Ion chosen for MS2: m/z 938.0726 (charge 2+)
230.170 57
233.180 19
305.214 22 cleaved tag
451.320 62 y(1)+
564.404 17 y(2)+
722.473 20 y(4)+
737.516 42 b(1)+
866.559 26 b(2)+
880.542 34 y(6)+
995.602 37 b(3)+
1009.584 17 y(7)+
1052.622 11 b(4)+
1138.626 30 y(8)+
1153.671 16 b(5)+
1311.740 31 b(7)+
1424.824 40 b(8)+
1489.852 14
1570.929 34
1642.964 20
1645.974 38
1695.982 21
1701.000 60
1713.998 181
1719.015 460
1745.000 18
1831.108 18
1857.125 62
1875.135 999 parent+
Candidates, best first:
1. (tmtpro)-K(tmtpro)EEGTGTLK(tmtpro) [99%]
Formula: C64[13C]21H146N14[15N]6O25
Theoretical neutral mass: 1874.1295 Da
Intensity explained: 58%
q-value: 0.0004
Taxon: Python bivittatus
Neutral mass: 1874.131 Da

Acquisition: The sample was sourced from Python bivittatus. Recorded for this sample: material: heart ventricle tissue; mixed: pooled feeding timepoints (TMT multiplex). For digestion, trypsin was used. MS instrument: Q Exactive HF-X. Charge deconvolution was applied to those fragments whose charge was readable.